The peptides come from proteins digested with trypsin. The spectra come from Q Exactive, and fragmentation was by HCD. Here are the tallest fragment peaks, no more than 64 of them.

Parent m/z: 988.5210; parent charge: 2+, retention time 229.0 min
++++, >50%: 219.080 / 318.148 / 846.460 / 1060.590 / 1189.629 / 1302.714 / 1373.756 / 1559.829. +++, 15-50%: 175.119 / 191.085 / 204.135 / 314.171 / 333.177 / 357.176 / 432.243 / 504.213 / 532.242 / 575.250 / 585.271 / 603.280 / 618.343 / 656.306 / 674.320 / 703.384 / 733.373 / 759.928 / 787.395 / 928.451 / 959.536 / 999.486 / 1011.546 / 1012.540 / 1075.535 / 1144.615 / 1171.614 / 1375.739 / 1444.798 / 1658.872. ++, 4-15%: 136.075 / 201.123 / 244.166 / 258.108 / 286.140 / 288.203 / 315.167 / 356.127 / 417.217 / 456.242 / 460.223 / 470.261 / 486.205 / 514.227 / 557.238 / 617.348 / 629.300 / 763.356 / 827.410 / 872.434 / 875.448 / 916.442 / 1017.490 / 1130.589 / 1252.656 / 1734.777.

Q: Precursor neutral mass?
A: Multiplying (m/z − 1.00728) by 2 gives a neutral mass of 1975.027 Da.

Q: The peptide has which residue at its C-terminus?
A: Lysine [K].

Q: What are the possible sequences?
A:
* SMVVDAAIETIIDSVVEGK - 0.99

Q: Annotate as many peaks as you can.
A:
- y11, 1189.629
- y12, 1302.714
- b3, 318.148
- b2, 219.080
- y13, 1373.756
- y10, 1060.590
- y8, 846.460
- y15, 1559.829
- b7, 674.320
- y7, 733.373
- y4, 432.243
- y6, 618.343
- y9, 959.536
- b7-H2O, 656.306
- y2, 204.135
- b6-H2O, 585.271
- y14, 1444.798
- y16, 1658.872
- a2, 191.085
- y3, 333.177
- b6, 603.280
- b8, 787.395
- int(VDAA), 357.176
- b5, 532.242
- int(VVD), 314.171
- y11-H2O, 1171.614
- b10-H2O, 999.486
- b10, 1017.490
- int(DAA), 258.108
- int(VDA), 286.140
- y3-H2O, 315.167
- b4, 417.217
- b9, 916.442
- b11, 1130.589
- b5-H2O, 514.227

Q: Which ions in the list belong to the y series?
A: y2, y3, y4, y6, y7, y8, y9, y10, y11, y12, y13, y14, y15 and y16.

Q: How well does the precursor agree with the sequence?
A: The m/z calculates to 988.5165, so the error is +4.6 ppm.